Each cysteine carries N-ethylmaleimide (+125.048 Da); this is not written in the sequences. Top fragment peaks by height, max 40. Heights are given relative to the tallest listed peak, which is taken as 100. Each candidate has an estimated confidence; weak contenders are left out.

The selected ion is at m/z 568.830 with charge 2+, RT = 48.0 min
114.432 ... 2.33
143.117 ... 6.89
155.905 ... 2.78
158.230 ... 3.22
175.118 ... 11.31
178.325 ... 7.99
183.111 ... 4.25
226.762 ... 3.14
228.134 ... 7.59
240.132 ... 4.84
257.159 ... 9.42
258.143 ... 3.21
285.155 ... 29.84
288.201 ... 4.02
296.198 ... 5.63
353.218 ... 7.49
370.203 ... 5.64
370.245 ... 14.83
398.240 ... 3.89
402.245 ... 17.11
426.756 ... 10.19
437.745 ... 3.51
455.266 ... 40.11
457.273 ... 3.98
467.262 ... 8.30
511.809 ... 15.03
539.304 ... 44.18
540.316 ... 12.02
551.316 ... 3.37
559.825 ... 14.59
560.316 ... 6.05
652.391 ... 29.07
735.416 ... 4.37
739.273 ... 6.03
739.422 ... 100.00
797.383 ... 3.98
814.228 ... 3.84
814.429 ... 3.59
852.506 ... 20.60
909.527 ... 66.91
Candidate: GGIGLSIHNIR
ID confidence: 99%
Theoretical neutral mass: 1135.6462 Da
Intensity explained: 86%
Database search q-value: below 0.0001
Explained peaks:
y6: 739.422
y8: 909.527
y4: 539.304
y8^2: 455.266
b4: 285.155
y5: 652.391
y7: 852.506
y3: 402.245
y9^2: 511.809
a5: 370.245
precursor-18^2: 559.825
y10^2: 540.316
y1: 175.118
y7^2: 426.756
a4: 257.159
b6-18: 467.262
b3: 228.134
precursor-17^2: 560.316
GLS-18 internal: 240.132
b8: 735.416
y2: 288.201
b5: 398.240
GLS internal: 258.143

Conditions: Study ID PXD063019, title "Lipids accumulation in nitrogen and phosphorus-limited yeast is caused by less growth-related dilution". The study's record names Yarrowia lipolytica and Rhodotorula toruloides. Sample details: strain: IFO0880; material: cells; method: label-free data-dependent acquisition, Orbitrap Fusion Lumos. Protein cleavage by trypsin. Which fragmentation method? HCD.